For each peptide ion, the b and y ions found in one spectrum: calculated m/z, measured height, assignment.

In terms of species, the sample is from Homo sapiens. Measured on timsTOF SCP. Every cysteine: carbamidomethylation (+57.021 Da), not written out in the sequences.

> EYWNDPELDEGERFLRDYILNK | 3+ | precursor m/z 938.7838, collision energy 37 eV
1277.598 ... 7 (b20++),
1168.579 ... 47 (y19++),
1162.469 ... 32 (b9),
1111.558 ... 60 (y18++),
1054.045 ... 100 (y17++),
1047.442 ... 39 (b8),
826.941 ... 51 (y13++),
708.262 ... 57 (b5),
650.387 ... 70 (y5),
479.193 ... 71 (b3)

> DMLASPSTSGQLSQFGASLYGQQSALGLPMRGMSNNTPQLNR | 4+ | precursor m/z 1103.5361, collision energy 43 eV
1612.290 ... 61 (y30++),
1267.124 ... 68 (y23++),
1157.081 ... 100 (y21++),
893.446 ... 58 (y16++),
518.228 ... 66 (b5),
431.196 ... 67 (b4),
360.159 ... 98 (b3)

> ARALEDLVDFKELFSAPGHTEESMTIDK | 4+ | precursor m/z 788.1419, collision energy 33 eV
1190.536 ... 20 (y10),
1130.584 ... 42 (b10),
983.516 ... 13 (b9),
952.429 ... 26 (y8),
946.441 ... 49 (y17++),
868.489 ... 26 (b8),
694.364 ... 44 (b12++),
672.809 ... 61 (y12++),
629.843 ... 52 (b11++),
624.282 ... 11 (y11++),
434.748 ... 96 (b8++),
375.224 ... 100 (y3)

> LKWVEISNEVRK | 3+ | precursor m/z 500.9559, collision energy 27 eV
974.527 ... 87 (y8),
845.484 ... 37 (y7),
732.400 ... 42 (y6),
656.377 ... 84 (b5),
645.368 ... 66 (y5),
531.325 ... 39 (y4),
402.282 ... 87 (y3),
366.704 ... 100 (y6++)

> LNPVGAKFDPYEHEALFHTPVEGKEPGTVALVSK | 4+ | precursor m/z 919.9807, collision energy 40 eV
948.515 ... 95 (y18++),
942.504 ... 71 (b9),
891.446 ... 55 (b16++),
874.981 ... 75 (y17++),
871.525 ... 44 (y9),
593.346 ... 78 (y12++),
517.334 ... 70 (y5),
446.297 ... 24 (y4),
436.266 ... 100 (y9++),
325.187 ... 86 (b3)

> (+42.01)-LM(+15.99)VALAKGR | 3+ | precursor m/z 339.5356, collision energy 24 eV
544.357 ... 62 (y5),
473.243 ... 69 (b4),
431.272 ... 66 (y4),
402.206 ... 51 (b3),
357.735 ... 7 (y7++),
216.140 ... 100 (y4++)

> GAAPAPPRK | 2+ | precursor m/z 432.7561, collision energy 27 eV
736.446 ... 15 (y7),
665.409 ... 100 (y6),
568.357 ... 25 (y5),
497.319 ... 84 (y4),
400.267 ... 31 (y3),
368.193 ... 18 (b5),
297.156 ... 30 (b4)

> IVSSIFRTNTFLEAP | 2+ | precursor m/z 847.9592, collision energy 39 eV
1195.611 ... 76 (y10),
1119.616 ... 40 (b10),
500.308 ... 100 (b5),
429.234 ... 96 (y4),
316.150 ... 66 (y3)

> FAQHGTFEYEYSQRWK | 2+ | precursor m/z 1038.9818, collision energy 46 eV
996.490 ... 84 (y7),
918.410 ... 70 (b8),
867.447 ... 100 (y6),
642.299 ... 64 (b6),
617.352 ... 89 (y4)

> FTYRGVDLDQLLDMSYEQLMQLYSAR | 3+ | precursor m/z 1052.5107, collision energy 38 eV
1330.640 ... 94 (b22++),
1144.549 ... 100 (b19++),
1109.577 ... 8 (y9),
1088.007 ... 81 (b18++),
981.519 ... 16 (y8),
868.435 ... 72 (y7),
609.336 ... 49 (y5),
496.251 ... 80 (y4),
333.188 ... 68 (y3)

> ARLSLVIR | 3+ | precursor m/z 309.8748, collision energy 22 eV
541.346 ... 77 (b5),
500.355 ... 67 (y4),
428.262 ... 80 (b4),
387.271 ... 100 (y3),
288.203 ... 84 (y2)

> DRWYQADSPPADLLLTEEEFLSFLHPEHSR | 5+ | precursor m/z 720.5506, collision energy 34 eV
1419.187 ... 4 (b24++),
1369.701 ... 24 (y11),
1222.633 ... 16 (y10),
1192.100 ... 32 (y20++),
1109.549 ... 5 (y9),
1099.068 ... 27 (y18++),
1042.526 ... 22 (y17++),
1022.517 ... 16 (y8),
1022.433 ... 46 (b8),
986.476 ... 57 (b17++),
985.984 ... 18 (y16++),
935.401 ... 43 (b7),
929.442 ... 45 (y15++),
921.955 ... 39 (b16++),
878.918 ... 40 (y14++),
875.448 ... 40 (y7),
820.374 ... 49 (b6),
814.889 ... 62 (b14++),
814.397 ... 60 (y13++),
762.364 ... 44 (y6),
758.347 ... 43 (b13++),
749.875 ... 42 (y12++),
749.337 ... 37 (b5),
701.805 ... 53 (b12++),
685.354 ... 64 (y11++),
625.305 ... 100 (y5),
621.278 ... 58 (b4),
611.820 ... 75 (y10++),
560.246 ... 35 (b9++),
555.278 ... 92 (y9++),
528.253 ... 37 (y4),
511.762 ... 82 (y8++),
511.720 ... 59 (b8++),
468.204 ... 39 (b7++),
458.215 ... 35 (b3),
438.228 ... 61 (y7++),
410.690 ... 35 (b6++),
399.210 ... 55 (y3),
381.686 ... 66 (y6++),
375.172 ... 36 (b5++),
311.143 ... 68 (b4++),
262.151 ... 45 (y2)